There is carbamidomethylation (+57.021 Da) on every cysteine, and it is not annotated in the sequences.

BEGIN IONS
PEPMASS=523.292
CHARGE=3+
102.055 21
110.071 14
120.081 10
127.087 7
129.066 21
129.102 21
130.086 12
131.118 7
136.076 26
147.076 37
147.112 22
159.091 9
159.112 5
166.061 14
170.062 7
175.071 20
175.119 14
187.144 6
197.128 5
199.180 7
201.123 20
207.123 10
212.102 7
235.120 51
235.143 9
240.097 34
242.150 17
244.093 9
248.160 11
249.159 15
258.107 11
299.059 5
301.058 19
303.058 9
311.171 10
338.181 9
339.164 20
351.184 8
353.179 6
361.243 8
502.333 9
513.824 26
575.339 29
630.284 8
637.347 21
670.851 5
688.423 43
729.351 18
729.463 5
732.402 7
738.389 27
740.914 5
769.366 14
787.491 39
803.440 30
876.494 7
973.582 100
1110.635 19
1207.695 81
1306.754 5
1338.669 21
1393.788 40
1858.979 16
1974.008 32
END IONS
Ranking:
1. SSSVPHPFQVTLLR - confident
Modified residues: none | Chemical formula: C71H114N20O20 | Monoisotopic mass: 1566.8518 Da | Share of listed intensity explained: 32% | Bonds covered: 9 of 13 | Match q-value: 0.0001 | Order taken from the database: P7-F8, Q9-V10, T11-L13
What each peak is:
- y8, 973.58
- y10, 1207.70
- y12, 1393.79
- a2, 147.08
- b2, 175.07
- y9, 1110.64
- y1, 175.12
- imm(H), 110.07
- imm(F), 120.08
- b3-H2O, 244.09
- y4, 502.33
- y13-NH3(2+), 732.40
- y11, 1306.75
- y6, 729.46
- y13(2+), 740.91

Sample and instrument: In terms of species, the sample is from Homo sapiens. Conditions of this sample: strain: HCT116; material: cells; treatment: DSP crosslinking; extract: immunoprecipitation, on-bead tryptic digest. The protease here was trypsin. For these measurements the instrument was Q Exactive Plus. Processing: isotope clusters collapsed and converted to charge 1; other peaks left as measured.